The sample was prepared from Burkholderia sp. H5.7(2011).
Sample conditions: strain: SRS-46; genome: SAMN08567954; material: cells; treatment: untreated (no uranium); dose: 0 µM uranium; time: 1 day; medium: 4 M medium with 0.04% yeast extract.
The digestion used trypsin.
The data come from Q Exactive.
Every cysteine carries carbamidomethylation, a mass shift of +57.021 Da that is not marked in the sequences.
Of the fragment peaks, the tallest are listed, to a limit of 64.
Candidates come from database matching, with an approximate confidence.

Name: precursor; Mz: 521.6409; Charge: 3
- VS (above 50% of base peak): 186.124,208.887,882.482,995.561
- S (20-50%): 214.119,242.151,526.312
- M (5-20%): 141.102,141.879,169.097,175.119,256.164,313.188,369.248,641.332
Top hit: NIVGALLGALDTLHR
Estimated confidence: good, 90%
Alternatives: -
Molecular formula: C69H119N21O20
Mass error: +4.4 ppm
Backbone bonds with an ion: 5 of 14
Ion assignments: 175.12 -> y1+; 242.15 -> internal GAL; 526.31 -> y4+; 641.33 -> y5+; 882.48 -> y8+; 995.56 -> y9+